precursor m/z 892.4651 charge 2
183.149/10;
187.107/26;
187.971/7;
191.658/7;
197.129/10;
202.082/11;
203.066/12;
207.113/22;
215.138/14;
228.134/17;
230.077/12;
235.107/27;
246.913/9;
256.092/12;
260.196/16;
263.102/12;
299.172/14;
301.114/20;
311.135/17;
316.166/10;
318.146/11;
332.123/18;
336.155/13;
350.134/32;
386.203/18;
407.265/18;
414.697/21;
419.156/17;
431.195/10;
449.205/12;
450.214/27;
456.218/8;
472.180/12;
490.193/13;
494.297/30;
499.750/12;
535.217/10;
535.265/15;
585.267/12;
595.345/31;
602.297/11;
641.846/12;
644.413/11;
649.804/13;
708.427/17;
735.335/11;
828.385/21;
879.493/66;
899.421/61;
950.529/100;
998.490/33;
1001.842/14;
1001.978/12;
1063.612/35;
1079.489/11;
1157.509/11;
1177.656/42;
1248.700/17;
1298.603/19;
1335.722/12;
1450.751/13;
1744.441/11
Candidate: VSFDSANLAGNITSFIK
Match probability: 0.99
Other contenders: -
Mods: none
Molecular formula: C80H126N20O26
Theoretical neutral mass: 1782.9152 Da
Mass error: +0.2 ppm
Backbone bonds with an ion: 13 of 16
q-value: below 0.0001
Protein's organism: Chlorobaculum tepidum
Stretches of unproven order: V1-S2, G10-N11, I16-K17
Matched peaks: 950.529 [y9], 879.493 [y8], 1177.656 [y11], 1063.612 [y10], 350.134 [int(SFD)], 595.345 [y5], 494.297 [y4], 187.107 [b2], 332.123 [int(SFD-18)], 407.265 [y3], 386.203 [int(SANL)], 1248.700 [y12], 708.427 [y6], 260.196 [y2], 299.172 [int(ANL)], 1450.751 [y14], 336.155 [int(TSF)], 1335.722 [y13], 449.205 [b4], 318.146 [int(TSF-18)], 316.166 [b3-18], 431.195 [b4-18]

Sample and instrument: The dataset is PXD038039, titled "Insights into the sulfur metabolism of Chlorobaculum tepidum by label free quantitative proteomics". Species sampled: Chlorobaculum tepidum TLS. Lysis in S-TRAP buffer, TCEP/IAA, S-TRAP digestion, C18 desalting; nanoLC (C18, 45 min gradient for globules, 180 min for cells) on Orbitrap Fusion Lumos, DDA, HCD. Recorded for this sample: material: whole cell lysate; time: 40 hours post incubation. Digestion protease: trypsin. The technique used to fragment the peptides was HCD.